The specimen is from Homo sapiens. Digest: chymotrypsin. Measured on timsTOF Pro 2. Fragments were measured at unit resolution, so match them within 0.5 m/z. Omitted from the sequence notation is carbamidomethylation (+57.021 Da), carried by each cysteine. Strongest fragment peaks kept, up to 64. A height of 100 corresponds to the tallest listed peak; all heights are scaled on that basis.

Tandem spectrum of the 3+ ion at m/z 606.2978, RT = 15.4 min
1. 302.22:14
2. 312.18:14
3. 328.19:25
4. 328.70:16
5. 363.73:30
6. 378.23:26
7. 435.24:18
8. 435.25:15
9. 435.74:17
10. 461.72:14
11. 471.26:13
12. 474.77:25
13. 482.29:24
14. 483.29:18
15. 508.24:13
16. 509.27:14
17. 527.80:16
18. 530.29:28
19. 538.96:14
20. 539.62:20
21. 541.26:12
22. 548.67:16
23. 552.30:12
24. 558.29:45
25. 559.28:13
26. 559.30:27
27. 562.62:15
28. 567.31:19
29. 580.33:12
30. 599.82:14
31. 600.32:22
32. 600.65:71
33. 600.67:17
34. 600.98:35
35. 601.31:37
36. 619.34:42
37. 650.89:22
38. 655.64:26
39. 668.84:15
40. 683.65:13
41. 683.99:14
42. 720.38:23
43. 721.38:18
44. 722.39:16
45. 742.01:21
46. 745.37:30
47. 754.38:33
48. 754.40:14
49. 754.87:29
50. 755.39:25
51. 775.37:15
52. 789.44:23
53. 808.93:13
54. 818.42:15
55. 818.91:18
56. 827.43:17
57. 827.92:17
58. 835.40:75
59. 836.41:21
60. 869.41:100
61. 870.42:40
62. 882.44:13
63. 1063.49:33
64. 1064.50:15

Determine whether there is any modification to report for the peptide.
Modifications to report: none.

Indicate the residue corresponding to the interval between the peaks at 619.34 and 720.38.
The peaks are 101.04 apart, matching threonine (T) with residue mass 101.05.

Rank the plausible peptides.
1) GERQSPVDIDTHTAKY - 99%

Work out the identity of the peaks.
482.29 y4; 619.34 y5; 720.38 y6; 835.40 y7; 474.77 y8^2; 1063.49 y9; 471.26 b4; 558.29 b5; 328.19 b6^2; 869.41 b8; 435.24 b8^2; 599.82 b11^2; 541.26 b5-NH3; 745.37 b14-H2O^2; 530.29 a5; 754.38 b7 or b14^2; 818.42 b15^2 or y7-NH3; 600.65 parent-H2O^3; 559.28 b5 iso1; 836.41 y7 iso1; 870.42 b8 iso1; 1064.50 y9 iso1

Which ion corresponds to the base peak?
m/z 869.41 is labelled b8, which refers to the first 8 residues (GERQSPVD), charge 1+.

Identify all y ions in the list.
y4, y5, y6, y7, y8 and y9.

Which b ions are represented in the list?
b4, b5, b6, b8 and b11.

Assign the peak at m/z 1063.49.
Identity of m/z 1063.49: y9 - the last 9 residues (DIDTHTAKY), charge 1+.